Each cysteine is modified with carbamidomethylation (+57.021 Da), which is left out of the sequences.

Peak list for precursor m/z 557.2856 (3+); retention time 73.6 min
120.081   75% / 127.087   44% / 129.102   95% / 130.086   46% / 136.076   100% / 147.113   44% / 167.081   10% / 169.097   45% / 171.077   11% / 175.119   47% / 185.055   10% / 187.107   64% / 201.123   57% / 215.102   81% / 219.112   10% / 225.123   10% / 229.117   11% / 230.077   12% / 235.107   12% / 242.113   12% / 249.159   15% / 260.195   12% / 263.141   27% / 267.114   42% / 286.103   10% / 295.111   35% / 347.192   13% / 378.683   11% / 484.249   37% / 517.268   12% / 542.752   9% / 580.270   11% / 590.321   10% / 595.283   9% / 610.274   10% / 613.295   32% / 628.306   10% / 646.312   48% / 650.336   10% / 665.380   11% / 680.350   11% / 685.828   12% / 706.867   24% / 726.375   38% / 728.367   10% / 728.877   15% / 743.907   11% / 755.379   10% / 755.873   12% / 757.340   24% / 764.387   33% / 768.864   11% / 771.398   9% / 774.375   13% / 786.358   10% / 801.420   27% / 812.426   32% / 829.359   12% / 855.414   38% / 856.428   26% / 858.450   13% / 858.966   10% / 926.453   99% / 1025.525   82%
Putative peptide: (carb)-VDSTAKVAEIEHAEK (prob. 0.99)
Mods: carbamylation on the N-terminus | Formula: C70H116N20O27 | Calculated monoisotopic mass: 1668.8319 Da | Matched intensity: 35% | Protein match: T-complex protein 1 subunit beta (CCT2, P78371) | Protein positions: 258-272 | Species: Homo sapiens | Precursor neutral mass: 1668.835 Da | Residues whose order the peaks leave open: S3-K6, A13-E14
Marked peaks: 147.113 = y1 +K, 347.192 = y3 +AE, 484.249 = y4 +H, 613.295 = y5 +E, 726.375 = y6 +I, 855.414 = y7 +E, 926.453 = y8 +A, 1025.525 = y9 +V, 706.867 = y13^2, 764.387 = y14^2 +D, 129.102 = y1-H2O, 130.086 = y1-NH3, 595.283 = y5-H2O, 755.379 = y14-H2O^2, 755.873 = y14-NH3^2

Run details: The material is from Homo sapiens. Digestion: trypsin. Fragmented using HCD.